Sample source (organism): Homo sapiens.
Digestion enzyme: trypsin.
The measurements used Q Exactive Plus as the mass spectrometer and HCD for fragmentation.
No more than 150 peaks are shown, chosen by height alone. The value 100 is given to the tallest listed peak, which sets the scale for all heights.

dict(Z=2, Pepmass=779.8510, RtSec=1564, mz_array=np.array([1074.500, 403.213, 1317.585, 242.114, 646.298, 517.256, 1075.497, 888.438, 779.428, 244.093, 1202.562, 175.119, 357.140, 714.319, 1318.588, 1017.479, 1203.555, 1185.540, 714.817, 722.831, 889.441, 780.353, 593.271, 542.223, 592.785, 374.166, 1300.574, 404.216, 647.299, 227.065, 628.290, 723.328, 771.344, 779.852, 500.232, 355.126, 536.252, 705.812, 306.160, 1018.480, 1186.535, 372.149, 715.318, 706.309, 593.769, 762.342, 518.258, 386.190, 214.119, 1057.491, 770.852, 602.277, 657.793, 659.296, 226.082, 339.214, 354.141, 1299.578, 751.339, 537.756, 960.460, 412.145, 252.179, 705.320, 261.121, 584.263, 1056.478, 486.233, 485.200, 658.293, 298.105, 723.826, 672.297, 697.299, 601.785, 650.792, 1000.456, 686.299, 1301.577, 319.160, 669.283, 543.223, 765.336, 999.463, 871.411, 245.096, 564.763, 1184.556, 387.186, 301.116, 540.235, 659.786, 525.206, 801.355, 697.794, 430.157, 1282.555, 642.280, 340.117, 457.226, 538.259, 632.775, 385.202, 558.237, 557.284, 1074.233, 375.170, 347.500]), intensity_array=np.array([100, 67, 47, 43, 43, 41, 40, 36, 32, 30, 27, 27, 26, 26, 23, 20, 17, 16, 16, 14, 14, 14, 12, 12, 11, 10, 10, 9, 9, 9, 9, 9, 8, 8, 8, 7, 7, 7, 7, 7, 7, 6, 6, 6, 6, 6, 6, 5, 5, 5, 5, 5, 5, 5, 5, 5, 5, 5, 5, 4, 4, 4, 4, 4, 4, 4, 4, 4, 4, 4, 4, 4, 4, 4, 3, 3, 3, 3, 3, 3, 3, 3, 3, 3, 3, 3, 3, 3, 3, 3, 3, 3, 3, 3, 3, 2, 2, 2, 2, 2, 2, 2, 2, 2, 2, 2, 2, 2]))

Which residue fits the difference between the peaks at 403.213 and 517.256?
The match is asparagine (N): gap 114.043, residue mass 114.043.

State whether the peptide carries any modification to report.
Yep: acetylation on the N-terminus and a diglycine remnant of ubiquitin on K7.

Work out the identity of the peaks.
y1 +R at 175.119; y2 +M at 306.160; y3 +P at 403.213; y4 +N at 517.256; y5 +E at 646.298; y6 +K(+114.04) at 888.438; y7 +E at 1017.479; y8 +G at 1074.500; y8++ at 537.756; y9 +Q at 1202.562; y9++ at 601.785; y10 +D at 1317.585; y10++ at 659.296; b2 +(+42.01)-AQ at 242.114; b3 +D at 357.140; b4 +Q at 485.200; b5 +G at 542.223; y3-H2O at 385.202; y3-NH3 at 386.190; y4-NH3 at 500.232; y5-H2O at 628.290; y6-NH3 at 871.411; y7-H2O at 999.463; y7-NH3 at 1000.456; y9-H2O at 1184.556; y9-NH3 at 1185.540; y9-NH3++ at 593.271; y10-H2O at 1299.578; y11-H2O++ at 714.319; b3-NH3 at 340.117; a2 at 214.119; precursor-H2O++ at 770.852; precursor-NH3++ at 771.344; precursor++ at 779.852; int(QD) at 244.093; int(DQG) at 301.116; int(QDQ) at 372.149; int(DQGE) at 430.157; int(K(+114.04)EN) at 486.233; int(QD) 13C at 245.096; y3 13C at 404.216; y4 13C at 518.258; y8++ 13C at 538.259; b5 13C at 543.223; y9-NH3++ 13C at 593.769; y5 13C at 647.299; y11-H2O++ 13C at 714.817; y11-H2O++ 13C2 at 715.318; precursor++ 13C at 780.353; y6 13C at 889.441; y7 13C at 1018.480; y8 13C at 1075.497; y9-NH3 13C at 1186.535; y9 13C at 1203.555; y10 13C at 1318.588

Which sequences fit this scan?
(+42.01)-AQDQGEK(+114.04)ENPMR
Assignment confidence: 0.99

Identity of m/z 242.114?
The peak at m/z 242.114 is assigned to b2, which represents the first 2 residues (AQ), charge 1+.